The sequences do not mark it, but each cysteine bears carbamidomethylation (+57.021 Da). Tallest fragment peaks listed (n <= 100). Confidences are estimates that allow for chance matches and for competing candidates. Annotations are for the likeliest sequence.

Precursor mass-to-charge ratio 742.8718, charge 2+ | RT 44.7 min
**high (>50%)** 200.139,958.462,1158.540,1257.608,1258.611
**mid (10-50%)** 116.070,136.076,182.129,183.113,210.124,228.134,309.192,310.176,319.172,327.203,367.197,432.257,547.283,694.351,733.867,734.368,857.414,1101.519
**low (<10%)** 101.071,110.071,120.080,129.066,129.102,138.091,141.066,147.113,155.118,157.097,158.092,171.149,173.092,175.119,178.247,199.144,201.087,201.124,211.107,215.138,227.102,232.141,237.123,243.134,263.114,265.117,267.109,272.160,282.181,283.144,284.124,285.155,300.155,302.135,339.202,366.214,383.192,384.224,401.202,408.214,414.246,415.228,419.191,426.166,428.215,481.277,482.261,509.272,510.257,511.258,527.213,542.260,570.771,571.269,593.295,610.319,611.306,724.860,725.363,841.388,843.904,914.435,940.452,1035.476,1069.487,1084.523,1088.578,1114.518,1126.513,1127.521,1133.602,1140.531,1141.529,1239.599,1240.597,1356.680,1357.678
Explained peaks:
a1 101.071
Imm-F 120.080
internal VG-CO 129.102
Imm-Y 136.076
internal VG 157.097
y1-NH3 158.092
internal VV-CO 171.149
internal GE(me)-CO 173.092
y1 175.119
internal LS-H2O 183.113
internal VV 199.144
a2 200.139
internal GE(me) 201.087
internal LS 201.124
b2-H2O 210.124
b2-NH3 211.107
b2 228.134
y2 232.141
internal TY-CO 237.123
internal TY 265.117
internal GE(me)T-H2O 284.124
internal VGE(me) 300.155
internal GE(me)T 302.135
b3-H2O 309.192
b3-NH3 310.176
y3 319.172
b3 327.203
b4-H2O 366.214
b4-NH3 367.197
b4 384.224
internal VGE(me)T 401.202
y4-H2O 414.246
y4-NH3 415.228
internal YFD 426.166
y4 432.257
b5-H2O 509.272
b5-NH3 510.257
internal TYFD 527.213
y9-H2O++ 542.260
y5 547.283
y10-H2O++ 570.771
y10-H2O++ isotope 571.269
b6-H2O 610.319
b6-NH3 611.306
y6 694.351
p-H2O++ 733.867
y7 857.414
y8-H2O 940.452
y8 958.462
b9-H2O 1035.476
y9 1101.519
y10-H2O 1140.531
y10-H2O isotope 1141.529
y10 1158.540
y11-H2O 1239.599
y11 1257.608
y11 isotope 1258.611
y12 1356.680
Likeliest peptide: QVVGE(me)TYFDLSGR
Chance of being right: 0.90
Could also be: none in contention
Modifications: methylation on E5
Molecular formula: C66H101N17O22
Calculated mass: 1483.7307 Da
Precursor mass error: -1.1 ppm
Explained intensity: 83%
Backbone bonds with an ion: 12 of 12
Observed mass: 1483.729 Da
Order taken from the database: none

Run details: organism=Prevotella intermedia ATCC 25611 = DSM 20706. Prevotella intermedia was fractionated into membrane, soluble, detergent-extracted inner membrane and outer membrane vesicle samples to characterise its O-glycoproteome. Some membrane and vesicle samples were partially deglycosylated with trifluoromethanesulfonic acid. Proteins were separated by SDS-PAGE into 12 gel segments, digested and analysed by LC-MS/MS. Recorded for this sample: strain: ATCC 25611. The enzyme used for digestion was trypsin. The instrument in this experiment was Orbitrap Fusion Lumos.